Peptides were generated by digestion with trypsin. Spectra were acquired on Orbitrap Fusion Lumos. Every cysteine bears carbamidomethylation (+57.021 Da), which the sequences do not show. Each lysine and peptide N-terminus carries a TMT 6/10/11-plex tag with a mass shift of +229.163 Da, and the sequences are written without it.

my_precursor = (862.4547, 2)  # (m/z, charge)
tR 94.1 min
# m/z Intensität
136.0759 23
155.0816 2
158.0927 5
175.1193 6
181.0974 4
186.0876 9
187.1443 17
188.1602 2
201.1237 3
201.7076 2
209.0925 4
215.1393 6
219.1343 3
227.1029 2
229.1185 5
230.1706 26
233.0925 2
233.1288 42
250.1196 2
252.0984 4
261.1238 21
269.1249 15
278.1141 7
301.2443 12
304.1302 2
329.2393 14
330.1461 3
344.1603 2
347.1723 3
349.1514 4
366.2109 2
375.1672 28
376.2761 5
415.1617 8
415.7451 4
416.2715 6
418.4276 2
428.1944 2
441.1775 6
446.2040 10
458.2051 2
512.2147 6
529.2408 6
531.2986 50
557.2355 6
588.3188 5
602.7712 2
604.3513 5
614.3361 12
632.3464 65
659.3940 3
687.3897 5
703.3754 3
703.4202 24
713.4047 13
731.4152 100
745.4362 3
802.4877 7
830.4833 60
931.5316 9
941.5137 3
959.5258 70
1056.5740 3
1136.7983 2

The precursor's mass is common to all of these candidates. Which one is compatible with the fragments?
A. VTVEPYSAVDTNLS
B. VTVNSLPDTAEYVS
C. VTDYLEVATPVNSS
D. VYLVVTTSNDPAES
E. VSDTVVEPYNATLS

E
Compare the matched b and y ions: 2 for A, 1 for B, 1 for C, 1 for D and 9 for E.

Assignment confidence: 99%
Assignments:
  136.0759 immonium Y
  158.0927 NA-CO internal
  186.0876 NA internal
  187.1443 TL-CO internal
  201.1237 y2-H2O
  209.0925 EP-H2O internal
  215.1393 TL internal
  219.1343 y2
  227.1029 EP internal
  229.1185 VE internal
  230.1706 whole tag
  233.1288 PY-CO internal
  250.1196 YN-CO internal
  261.1238 PY internal
  278.1141 YN internal
  301.2443 a1
  329.2393 b1
  349.1514 YNA internal
  375.1672 PYN internal
  416.2715 b2
  446.2040 PYNA internal
  531.2986 b3
  604.3513 a4
  614.3361 b4-H2O
  632.3464 b4
  703.4202 a5
  713.4047 b5-H2O
  731.4152 b5
  802.4877 a6
  830.4833 b6
  931.5316 a7
  941.5137 b7-H2O
  959.5258 b7
  1056.5740 b8